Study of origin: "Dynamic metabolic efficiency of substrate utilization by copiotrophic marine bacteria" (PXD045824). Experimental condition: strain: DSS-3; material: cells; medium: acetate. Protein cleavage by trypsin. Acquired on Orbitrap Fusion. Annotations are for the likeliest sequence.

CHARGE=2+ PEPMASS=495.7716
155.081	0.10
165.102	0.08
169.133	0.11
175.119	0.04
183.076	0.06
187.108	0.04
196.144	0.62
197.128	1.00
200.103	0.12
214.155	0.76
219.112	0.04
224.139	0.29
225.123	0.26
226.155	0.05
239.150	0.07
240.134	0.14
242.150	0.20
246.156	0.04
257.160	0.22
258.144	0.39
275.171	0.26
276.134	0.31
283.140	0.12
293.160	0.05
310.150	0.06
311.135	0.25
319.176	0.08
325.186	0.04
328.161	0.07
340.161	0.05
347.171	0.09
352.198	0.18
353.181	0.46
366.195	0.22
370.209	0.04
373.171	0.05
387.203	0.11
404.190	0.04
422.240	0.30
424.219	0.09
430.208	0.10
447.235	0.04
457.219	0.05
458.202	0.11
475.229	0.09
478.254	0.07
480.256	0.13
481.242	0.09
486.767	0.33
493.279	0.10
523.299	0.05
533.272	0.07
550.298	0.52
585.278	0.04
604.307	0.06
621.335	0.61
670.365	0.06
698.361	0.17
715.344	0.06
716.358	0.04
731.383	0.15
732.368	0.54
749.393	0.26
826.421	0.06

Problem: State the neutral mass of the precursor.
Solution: 989.529 Da, found by subtracting 1.00728 from the m/z and multiplying the difference by 2.

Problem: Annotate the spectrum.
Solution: y2 = 275.171, y3 = 422.240, y4 = 493.279, y5 = 550.298, y6 = 621.335, y7 = 749.393, b2 = 242.150, b3 = 370.209, y2-H2O = 257.160, y2-NH3 = 258.144, y5-NH3 = 533.272, y6-NH3 = 604.307, y7-NH3 = 732.368, b2-H2O = 224.139, b2-NH3 = 225.123, b3-H2O = 352.198, b3-NH3 = 353.181, b4-NH3 = 424.219, b5-H2O = 480.256, b5-NH3 = 481.242, b7-H2O = 698.361, b8-H2O = 826.421, a2 = 214.155, precursor-H2O^2 = 486.767, int. QA = 200.103, int. AF = 219.112, int. FQ = 276.134, int. QAGA = 328.161, int. AFQ = 347.171, int. GAFQ = 404.190

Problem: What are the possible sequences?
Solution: {"QIQAGAFQK": "high"}

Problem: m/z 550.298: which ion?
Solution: The ion observed at m/z 550.298 is y5. It represents the last 5 residues (GAFQK), charge 1+.

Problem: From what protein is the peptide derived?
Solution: Putrescine-binding periplasmic protein (potF, Q5LMU3, Ruegeria pomeroyi), residues 84 to 92.

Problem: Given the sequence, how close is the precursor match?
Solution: -0.8 ppm, based on a calculated m/z of 495.7720.

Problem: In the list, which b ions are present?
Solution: b2 and b3.